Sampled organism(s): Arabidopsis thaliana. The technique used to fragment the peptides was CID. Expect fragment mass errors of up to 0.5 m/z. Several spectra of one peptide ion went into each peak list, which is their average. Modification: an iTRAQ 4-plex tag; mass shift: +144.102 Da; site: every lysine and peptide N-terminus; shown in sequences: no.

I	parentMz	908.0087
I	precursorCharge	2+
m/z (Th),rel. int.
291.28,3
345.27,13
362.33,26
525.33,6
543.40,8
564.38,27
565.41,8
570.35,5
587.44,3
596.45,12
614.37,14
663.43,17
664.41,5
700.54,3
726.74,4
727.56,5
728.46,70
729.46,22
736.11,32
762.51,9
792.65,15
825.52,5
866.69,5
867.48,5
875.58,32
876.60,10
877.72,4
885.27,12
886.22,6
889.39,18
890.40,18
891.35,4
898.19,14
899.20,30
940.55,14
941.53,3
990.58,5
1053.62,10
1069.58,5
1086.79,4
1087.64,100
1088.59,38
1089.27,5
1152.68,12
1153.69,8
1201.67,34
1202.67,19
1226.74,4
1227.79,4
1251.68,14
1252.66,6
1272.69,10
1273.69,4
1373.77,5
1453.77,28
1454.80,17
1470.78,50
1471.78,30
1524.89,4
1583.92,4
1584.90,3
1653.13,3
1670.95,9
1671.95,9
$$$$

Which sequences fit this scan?
SLPTANPDLVVSDAK (confident)

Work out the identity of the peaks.
- y9, 1087.64
- b6, 728.46
- y13, 1470.78
- y9 13C, 1088.59
- y10, 1201.67
- y7, 875.58
- y13++, 736.11
- parent-H2O++, 899.20
- y13 13C, 1471.78
- b13, 1453.77
- y4, 564.38
- y2, 362.33
- b6 13C, 729.46
- y10 13C, 1202.67
- y5, 663.43
- b13 13C, 1454.80
- y14++, 792.65
- b5, 614.37
- b8, 940.55
- b11, 1251.68
- b2, 345.27
- b5-H2O, 596.45
- b10, 1152.68
- b9, 1053.62
- y7 13C, 876.60
- y11, 1272.69
- y6, 762.51
- b10 13C, 1153.69
- b4, 543.40
- y4 13C, 565.41
- b4-H2O, 525.33
- b11 13C, 1252.66
- b7, 825.52
- y12, 1373.77
- y5 13C, 664.41
- y8, 990.58
- y9-H2O, 1069.58
- b14, 1524.89
- y11 13C, 1273.69
- y14, 1583.92
- y1, 291.28
- a6, 700.54
- b8 13C, 941.53
- y14 13C, 1584.90

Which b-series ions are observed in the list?
b2, b4, b5, b6, b7, b8, b9, b10, b11, b13 and b14.

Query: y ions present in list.
y1, y2, y4, y5, y6, y7, y8, y9, y10, y11, y12, y13 and y14.

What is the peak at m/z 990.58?
That peak, m/z 990.58, is y8: the last 8 residues (DLVVSDAK), charge 1+.

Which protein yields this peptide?
ATP-dependent Clp protease ATP-binding subunit CLPT2, chloroplastic (CLPT2, Q8GW78), residues 76 to 90.